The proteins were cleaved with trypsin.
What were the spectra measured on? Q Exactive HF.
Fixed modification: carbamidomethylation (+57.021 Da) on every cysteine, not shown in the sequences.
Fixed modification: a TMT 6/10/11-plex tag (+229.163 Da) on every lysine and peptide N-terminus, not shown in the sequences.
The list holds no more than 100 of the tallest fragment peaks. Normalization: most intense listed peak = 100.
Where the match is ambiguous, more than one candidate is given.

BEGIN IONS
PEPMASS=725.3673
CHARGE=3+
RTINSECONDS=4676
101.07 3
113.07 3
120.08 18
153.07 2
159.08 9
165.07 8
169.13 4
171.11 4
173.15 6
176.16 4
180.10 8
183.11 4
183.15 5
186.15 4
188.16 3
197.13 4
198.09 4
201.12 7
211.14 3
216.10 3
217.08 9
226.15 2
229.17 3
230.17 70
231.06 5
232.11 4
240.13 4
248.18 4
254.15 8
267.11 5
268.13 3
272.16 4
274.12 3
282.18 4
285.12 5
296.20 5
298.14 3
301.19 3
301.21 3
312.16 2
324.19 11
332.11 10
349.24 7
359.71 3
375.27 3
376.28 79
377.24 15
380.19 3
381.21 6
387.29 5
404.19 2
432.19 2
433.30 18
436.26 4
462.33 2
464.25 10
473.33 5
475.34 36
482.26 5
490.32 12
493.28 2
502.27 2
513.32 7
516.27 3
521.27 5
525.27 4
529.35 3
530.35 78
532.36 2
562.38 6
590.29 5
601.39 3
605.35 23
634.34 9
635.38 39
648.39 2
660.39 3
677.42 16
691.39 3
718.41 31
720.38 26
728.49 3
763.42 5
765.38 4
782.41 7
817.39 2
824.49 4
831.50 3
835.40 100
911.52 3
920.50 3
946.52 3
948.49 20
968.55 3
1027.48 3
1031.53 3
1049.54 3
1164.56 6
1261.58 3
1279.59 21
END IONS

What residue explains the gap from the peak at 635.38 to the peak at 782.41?
A residue mass of 147.04, that of methionine (M) with oxidation, matches the observed gap of 147.03.

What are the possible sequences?
- FLDDDLTDDIM[+15.9949]CVK (confidence 0.99)

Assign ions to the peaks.
376.28 = y1+, 475.34 = y2+, 635.38 = y3+, 782.41 = y4+, 377.24 = b1+, 490.32 = b2+, 605.35 = b3+, 720.38 = b4+, 835.40 = b5+, 948.49 = b6+, 1049.54 = b7+, 1164.56 = b8+, 1279.59 = b9+, 718.41 = y4-CH4SO+, 765.38 = y4-NH3+, 831.50 = y5-CH4SO+, 946.52 = y6-CH4SO+, 817.39 = b5-H2O+, 1031.53 = b7-H2O+, 1261.58 = b9-H2O+, 349.24 = a1+, 462.33 = a2+, 920.50 = a6+, 217.08 = int TD, 231.06 = int DD, 332.11 = int TDD, 120.08 = F immonium, 230.17 = cleaved tag

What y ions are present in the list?
y1, y2, y3 and y4.

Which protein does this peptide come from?
Alpha-lactalbumin (LALBA, P00711, Bos taurus), residues 99 to 112.

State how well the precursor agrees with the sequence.
Error in ppm: +5.2 (calculated m/z 725.3636).

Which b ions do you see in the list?
b1, b2, b3, b4, b5, b6, b7, b8 and b9.